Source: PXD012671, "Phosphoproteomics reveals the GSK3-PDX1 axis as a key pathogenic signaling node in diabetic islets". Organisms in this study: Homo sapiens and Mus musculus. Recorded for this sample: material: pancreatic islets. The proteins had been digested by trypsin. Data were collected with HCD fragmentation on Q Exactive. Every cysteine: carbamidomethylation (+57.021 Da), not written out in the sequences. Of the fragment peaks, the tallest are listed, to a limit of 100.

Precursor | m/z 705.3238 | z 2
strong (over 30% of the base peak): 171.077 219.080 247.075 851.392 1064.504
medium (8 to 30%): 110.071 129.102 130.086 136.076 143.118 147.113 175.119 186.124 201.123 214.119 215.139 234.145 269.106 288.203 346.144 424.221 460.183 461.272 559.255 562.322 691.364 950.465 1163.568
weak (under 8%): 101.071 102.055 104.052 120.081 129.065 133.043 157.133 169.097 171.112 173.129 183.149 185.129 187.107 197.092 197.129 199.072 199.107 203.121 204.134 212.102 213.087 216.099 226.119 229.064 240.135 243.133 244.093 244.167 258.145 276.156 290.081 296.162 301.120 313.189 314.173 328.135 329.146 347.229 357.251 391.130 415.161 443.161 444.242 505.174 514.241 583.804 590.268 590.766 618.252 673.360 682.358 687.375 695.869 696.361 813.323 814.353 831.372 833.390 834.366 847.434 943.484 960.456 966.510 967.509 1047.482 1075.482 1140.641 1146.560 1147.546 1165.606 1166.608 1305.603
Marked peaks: 102.055 (imm(E)), 104.052 (imm(M)), 129.102 (y1-H2O), 130.086 (y1-NH3), 133.043 (imm(C(cam))), 147.113 (y1), 173.129 (int. LS-CO), 186.124 (int. VN-CO), 201.123 (int. LS), 214.119 (int. VN), 216.099 (int. TN), 219.080 (a2), 229.064 (b2-H2O), 234.145 (y2), 247.075 (b2), 290.081 (int. CE), 313.189 (int. VNV), 328.135 (b3-H2O), 346.144 (b3), 347.229 (y3), 391.130 (int. CET), 443.161 (b4-NH3), 444.242 (y4-NH3), 460.183 (b4), 461.272 (y4), 505.174 (int. CETN), 559.255 (b5), 562.322 (y5), 691.364 (y6), 833.390 (y7-H2O), 834.366 (y7-NH3), 851.392 (y7), 950.465 (y8), 1047.482 (y9-NH3), 1064.504 (y9), 1163.568 (y10)
Top hit: DMVNVCETNLSK
Reliability: very high
Close rivals: none in contention
Precursor error: +0.3 ppm; Intensity explained: 63%; Bonds covered: 10 of 11; Order taken from the database: D1-M2